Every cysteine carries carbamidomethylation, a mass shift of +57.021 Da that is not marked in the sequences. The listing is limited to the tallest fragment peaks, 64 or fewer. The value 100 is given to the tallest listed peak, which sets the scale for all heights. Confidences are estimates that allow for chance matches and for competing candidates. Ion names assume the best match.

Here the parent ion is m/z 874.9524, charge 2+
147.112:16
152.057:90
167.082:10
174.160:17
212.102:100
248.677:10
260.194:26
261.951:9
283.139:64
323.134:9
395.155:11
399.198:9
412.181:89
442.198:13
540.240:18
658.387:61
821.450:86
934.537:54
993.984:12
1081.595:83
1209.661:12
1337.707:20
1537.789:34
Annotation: 147.112 y1 +K | 260.194 y2 +L | 658.387 y6 | 821.450 y7 +Y | 934.537 y8 +L | 1081.595 y9 +F | 1209.661 y10 +Q | 1337.707 y11 +Q | 1537.789 y13 +AE | 212.102 b2 +PN | 283.139 b3 +A | 412.181 b4 +E | 540.240 b5 +Q | 395.155 b4-NH3 | 399.198 internal GNNI
Call: PNAEQQFLYGNNILK
Probability correct: 0.99
Runners-up: none
Elemental formula: C79H121N21O24
Precursor mass error: +0.5 ppm
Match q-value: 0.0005
Protein: 60S ribosome subunit biogenesis protein NIP7 homolog (C43E11.9, P91154)
Measured neutral mass: 1747.890 Da
Order not fixed by the main ion series: P1-N2, G10-I13

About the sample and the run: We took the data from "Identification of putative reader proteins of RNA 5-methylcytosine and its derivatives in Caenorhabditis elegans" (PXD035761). Source species: Caenorhabditis elegans. The sample: material: whole worm lysate, RNA bait pulldown; time: gravid adult; medium: NGM plates with E. coli HB101. Protease for the digest: trypsin. Instrument: Q Exactive. Fragments with a clear isotope pattern were recalculated as singly charged ions.